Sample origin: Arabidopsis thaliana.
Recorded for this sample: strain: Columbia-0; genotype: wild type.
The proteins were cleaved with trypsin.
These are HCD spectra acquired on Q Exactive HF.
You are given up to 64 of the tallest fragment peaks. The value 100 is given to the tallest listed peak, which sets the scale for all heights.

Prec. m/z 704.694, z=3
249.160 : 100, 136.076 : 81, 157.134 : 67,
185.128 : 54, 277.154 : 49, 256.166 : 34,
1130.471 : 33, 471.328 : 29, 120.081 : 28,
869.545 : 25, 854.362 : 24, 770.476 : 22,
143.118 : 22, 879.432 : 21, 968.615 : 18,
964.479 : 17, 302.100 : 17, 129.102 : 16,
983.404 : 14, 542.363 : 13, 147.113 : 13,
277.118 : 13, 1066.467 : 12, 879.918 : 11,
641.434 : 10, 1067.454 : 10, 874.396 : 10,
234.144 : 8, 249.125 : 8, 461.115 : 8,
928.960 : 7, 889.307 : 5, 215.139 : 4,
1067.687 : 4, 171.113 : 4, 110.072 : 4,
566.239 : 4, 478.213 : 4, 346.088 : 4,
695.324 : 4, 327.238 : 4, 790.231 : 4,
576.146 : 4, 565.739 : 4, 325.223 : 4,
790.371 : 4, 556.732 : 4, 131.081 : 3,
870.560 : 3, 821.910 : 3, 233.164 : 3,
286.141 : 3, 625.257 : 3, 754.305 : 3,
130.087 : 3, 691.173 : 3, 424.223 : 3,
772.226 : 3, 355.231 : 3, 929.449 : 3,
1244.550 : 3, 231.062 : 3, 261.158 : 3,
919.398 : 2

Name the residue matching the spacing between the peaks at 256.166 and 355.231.
The spacing comes out at 99.065. That corresponds to valine (V), residue mass 99.068.

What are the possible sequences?
AIAVDDDDDDVVVEVAPVKK [99%]

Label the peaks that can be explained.
147.113 y1
471.328 y4
542.363 y5
641.434 y6
770.476 y7
869.545 y8
968.615 y9
1067.687 y10
821.910 y15^2
879.432 y16^2
928.960 y17^2
964.479 y18^2
185.128 b2
256.166 b3
355.231 b4
129.102 y1-H2O
130.087 y1-NH3
157.134 a2
327.238 a4
286.141 AVD internal
325.223 PVK internal
346.088 DDD internal
461.115 DDDD internal
Looks chimeric with: YLFETQM[Oxidation]DESK [z=2] - y2 234.144, b2 277.154, b3 424.223, y4 478.213, y7 854.362, y8 983.404, y9 1130.471